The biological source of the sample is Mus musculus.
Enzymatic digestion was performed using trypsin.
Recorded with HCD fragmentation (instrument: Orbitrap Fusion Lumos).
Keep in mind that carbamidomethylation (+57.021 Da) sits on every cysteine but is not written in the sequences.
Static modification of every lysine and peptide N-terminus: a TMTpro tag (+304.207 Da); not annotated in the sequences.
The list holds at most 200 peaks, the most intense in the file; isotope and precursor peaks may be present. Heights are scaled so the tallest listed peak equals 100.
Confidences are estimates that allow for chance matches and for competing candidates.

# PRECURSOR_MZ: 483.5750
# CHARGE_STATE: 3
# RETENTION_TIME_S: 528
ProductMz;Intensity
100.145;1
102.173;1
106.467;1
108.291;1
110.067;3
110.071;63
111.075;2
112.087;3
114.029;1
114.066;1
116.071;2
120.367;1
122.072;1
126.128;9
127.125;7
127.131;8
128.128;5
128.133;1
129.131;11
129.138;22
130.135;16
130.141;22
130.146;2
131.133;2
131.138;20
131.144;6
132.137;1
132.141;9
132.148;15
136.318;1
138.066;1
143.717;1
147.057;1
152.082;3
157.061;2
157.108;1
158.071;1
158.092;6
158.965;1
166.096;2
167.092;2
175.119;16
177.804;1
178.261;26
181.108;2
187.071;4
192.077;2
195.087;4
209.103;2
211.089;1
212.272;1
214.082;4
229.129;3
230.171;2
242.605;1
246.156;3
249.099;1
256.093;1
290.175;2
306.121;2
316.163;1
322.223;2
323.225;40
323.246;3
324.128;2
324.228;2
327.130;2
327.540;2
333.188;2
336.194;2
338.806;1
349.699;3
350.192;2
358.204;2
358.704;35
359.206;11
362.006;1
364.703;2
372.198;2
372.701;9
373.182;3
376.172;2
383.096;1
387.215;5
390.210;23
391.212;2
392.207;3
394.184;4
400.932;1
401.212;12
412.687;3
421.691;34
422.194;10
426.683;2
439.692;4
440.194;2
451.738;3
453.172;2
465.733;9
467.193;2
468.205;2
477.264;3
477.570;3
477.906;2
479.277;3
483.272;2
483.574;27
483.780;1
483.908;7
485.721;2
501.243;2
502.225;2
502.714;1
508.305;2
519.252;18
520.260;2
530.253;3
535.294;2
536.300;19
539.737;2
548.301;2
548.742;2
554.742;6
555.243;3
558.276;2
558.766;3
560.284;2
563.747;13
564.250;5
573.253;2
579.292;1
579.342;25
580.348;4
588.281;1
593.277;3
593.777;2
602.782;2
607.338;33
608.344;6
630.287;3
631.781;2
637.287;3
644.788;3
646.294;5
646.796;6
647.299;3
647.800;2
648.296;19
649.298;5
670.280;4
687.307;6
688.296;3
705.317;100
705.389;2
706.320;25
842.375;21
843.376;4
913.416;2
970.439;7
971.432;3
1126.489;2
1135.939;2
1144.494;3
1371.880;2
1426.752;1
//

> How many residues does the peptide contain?
Residue count: 12.

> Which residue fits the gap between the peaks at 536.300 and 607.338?
The observed gap, 71.038, agrees with the residue mass of alanine (A), 71.037.

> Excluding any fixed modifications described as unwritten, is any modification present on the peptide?
None.

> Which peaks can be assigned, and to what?
110.07 immonium H, 111.08 immonium H 13C, 112.09 immonium R-NH3, 126.13 tag reporter, 127.13 tag reporter, 127.13 tag reporter, 128.13 tag reporter, 128.13 tag reporter, 129.13 tag reporter, 129.14 tag reporter, 130.14 tag reporter, 130.14 tag reporter, 130.15 tag reporter, 131.13 tag reporter, 131.14 tag reporter, 131.14 tag reporter, 132.14 tag reporter, 132.14 tag reporter, 132.15 tag reporter, 157.11 y1-H2O, 158.09 y1-NH3, 167.09 HG-CO internal, 175.12 y1, 181.11 AH-CO internal, 187.07 GE internal, 195.09 HG internal, 209.10 AH internal, 229.13 y2-NH3, 246.16 y2, 306.12 HGE-H2O internal, 316.16 y3-NH3, 324.13 HGE internal, 333.19 y3, 372.20 y4-H2O, 372.70 b5++, 373.18 y4-NH3, 390.21 y4, 391.21 y4 13C, 392.21 b6-H2O++, 401.21 b6++, 412.69 y8-H2O++, 421.69 y8++, 422.19 y8++ 13C, 453.17 HGEE internal, 465.73 b7++, 477.57 prec-H2O+++, 477.91 prec-H2O+++ 13C, 479.28 b2, 483.57 prec+++, 483.91 prec+++ 13C, 485.72 y10++, 501.24 y5-H2O, 502.23 y5-NH3, 508.31 a3, 519.25 y5, 520.26 y5 13C, 530.25 b8++, 536.30 b3, 558.77 b9++, 579.34 a4, 580.35 a4 13C, 593.28 b10-H2O++, 593.78 b10-H2O++ 13C, 607.34 b4, 608.34 b4 13C, 630.29 y6-H2O, 648.30 y6, 649.30 y6 13C, 687.31 y7-H2O, 688.30 y7-NH3, 705.32 y7, 706.32 y7 13C, 842.38 y8, 843.38 y8 13C, 913.42 y9, 970.44 y10

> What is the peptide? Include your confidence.
SSGAHGEEGSAR
Reliability: near certain
Next best: none

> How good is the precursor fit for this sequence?
The calculated m/z comes out at 483.5732, for an error of +3.8 ppm.

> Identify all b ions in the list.
b2, b3, b4, b5, b6, b7, b8 and b9.

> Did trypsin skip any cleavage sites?
No, none.